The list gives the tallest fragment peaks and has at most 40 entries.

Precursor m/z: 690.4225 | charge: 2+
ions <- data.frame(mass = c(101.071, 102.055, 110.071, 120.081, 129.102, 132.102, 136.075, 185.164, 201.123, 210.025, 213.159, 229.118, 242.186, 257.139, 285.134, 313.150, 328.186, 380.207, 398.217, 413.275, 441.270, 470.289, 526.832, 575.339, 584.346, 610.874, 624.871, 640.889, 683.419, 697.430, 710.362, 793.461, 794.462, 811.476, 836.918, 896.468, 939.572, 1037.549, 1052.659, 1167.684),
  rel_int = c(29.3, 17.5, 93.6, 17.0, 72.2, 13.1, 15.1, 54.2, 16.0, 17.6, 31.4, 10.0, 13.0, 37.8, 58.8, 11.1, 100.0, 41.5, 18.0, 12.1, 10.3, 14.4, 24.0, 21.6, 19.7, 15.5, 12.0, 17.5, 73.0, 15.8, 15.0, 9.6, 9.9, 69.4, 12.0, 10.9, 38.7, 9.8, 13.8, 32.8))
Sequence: VLDLKQPRGAAVL
Confidence: 99%
Elemental formula: C62H110N18O17
Theoretical neutral mass: 1378.8296 Da
Share of listed intensity explained: 57%
Bonds covered: 8 of 12
Measured neutral mass: 1378.830 Da
Order not shown by the fragments: P7-A11
Peak annotations: 328.186 is b3, 683.419 is y7, 811.476 is y8, 185.164 is a2, 939.572 is y9, 1167.684 is y11, 213.159 is b2, 101.071 is Imm-Q, 526.832 is y10^2, 575.339 is b11^2, 584.346 is y11^2, 640.889 is y12^2, 201.123 is internal LD-28, 697.430 is b6, 470.289 is y9^2, 1052.659 is y10, 132.102 is y1, 242.186 is internal LK, 413.275 is a4, 624.871 is b12^2, 441.270 is b4, 229.118 is internal LD

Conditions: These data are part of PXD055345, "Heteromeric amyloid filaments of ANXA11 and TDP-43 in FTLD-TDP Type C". organism=Homo sapiens. The sample: material: prefrontal cortex, sarkosyl-insoluble filament extract; clinical group: FTLD-TDP type C; extract: sarkosyl-insoluble, chymotrypsin digest; fraction: 1. The enzyme used for digestion was chymotrypsin. Instrument used: Q Exactive Plus. Fragmentation used: HCD.